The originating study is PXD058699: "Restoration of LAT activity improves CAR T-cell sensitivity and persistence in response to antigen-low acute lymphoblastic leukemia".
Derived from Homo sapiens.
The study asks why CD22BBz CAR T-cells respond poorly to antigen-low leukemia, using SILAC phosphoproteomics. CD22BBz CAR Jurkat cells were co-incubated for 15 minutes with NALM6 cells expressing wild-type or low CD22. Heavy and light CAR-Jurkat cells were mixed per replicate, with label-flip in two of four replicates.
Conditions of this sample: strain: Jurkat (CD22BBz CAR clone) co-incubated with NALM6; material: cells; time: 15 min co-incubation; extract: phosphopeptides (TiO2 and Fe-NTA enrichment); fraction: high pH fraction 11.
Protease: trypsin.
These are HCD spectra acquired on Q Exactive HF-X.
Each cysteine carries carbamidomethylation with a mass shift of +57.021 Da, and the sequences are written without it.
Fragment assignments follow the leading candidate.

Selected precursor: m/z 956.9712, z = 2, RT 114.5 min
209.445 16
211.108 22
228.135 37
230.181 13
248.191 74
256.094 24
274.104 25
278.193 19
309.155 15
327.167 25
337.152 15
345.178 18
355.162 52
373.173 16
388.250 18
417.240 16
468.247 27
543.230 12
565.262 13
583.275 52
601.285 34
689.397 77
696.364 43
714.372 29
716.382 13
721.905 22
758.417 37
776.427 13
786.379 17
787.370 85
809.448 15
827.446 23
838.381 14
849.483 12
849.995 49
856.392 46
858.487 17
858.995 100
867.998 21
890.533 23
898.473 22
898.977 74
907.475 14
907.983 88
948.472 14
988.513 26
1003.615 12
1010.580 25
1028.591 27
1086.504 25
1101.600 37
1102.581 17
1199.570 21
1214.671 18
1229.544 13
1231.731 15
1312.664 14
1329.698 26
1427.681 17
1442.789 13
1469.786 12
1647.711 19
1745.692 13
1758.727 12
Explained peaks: 248.19 -> y2 | 787.37 -> y7 | 1086.50 -> y9 | 1199.57 -> y10 | 1312.66 -> y11 | 1427.68 -> y12 | 274.10 -> b3 | 373.17 -> b4 | 601.29 -> b6 | 714.37 -> b7 | 827.45 -> b8 | 230.18 -> y2-18 | 388.25 -> y4-98 | 689.40 -> y7-98 | 856.39 -> y8-98 | 988.51 -> y9-98 | 1101.60 -> y10-98 | 1214.67 -> y11-98 | 1329.70 -> y12-98 | 1442.79 -> y13-98 | 721.91 -> y13-98^2+ | 256.09 -> b3-18 | 355.16 -> b4-18 | 468.25 -> b5-18 | 583.28 -> b6-18 | 696.36 -> b7-18 | 809.45 -> b8-18 | 1028.59 -> b10-98 | 1647.71 -> b15-18 | 345.18 -> a4 | 907.98 -> parent-98^2+ | 948.47 -> parent-17^2+
Interpretation: EGSVLDILK(+4)S(ph)PGFAS(ph)PK(+4) (confidence 0.99)
PTMs: a SILAC label on K9, phosphorylation on S10, phosphorylation on S15 and a SILAC label on K17
Formula: C79H123[2H]8N19O31P2
Theoretical neutral mass: 1911.9236 Da
Precursor error: +2.2 ppm
Share of listed intensity explained: 59%
Bonds covered: 8 of 16
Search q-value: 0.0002
Organism: Homo sapiens
Precursor neutral mass: 1911.928 Da